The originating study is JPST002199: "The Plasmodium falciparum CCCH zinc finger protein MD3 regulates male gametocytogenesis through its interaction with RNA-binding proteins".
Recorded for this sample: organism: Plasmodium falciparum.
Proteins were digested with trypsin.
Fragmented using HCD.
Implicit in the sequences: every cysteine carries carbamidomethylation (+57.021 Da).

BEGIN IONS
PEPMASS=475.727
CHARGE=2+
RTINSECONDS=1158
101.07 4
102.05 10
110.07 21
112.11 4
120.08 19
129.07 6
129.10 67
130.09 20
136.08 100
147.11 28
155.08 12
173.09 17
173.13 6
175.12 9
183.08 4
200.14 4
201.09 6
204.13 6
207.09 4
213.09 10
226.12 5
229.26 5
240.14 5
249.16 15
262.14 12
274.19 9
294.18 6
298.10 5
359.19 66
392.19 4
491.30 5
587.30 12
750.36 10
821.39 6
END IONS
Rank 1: EAYIDPDK [high, 99%]
PTMs: none; Formula: C42H63N9O16; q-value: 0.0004; Precursor neutral mass: 949.439 Da; Order not shown by the fragments: E1-A2, I4-D5
Annotated peaks:
136.08 immonium Y
129.10 y1-H2O
359.19 y3
147.11 y1
130.09 y1-NH3
173.09 a2
262.14 y2
587.30 y5
750.36 y6
102.05 a1
213.09 internal-DP
201.09 b2
183.08 b2-H2O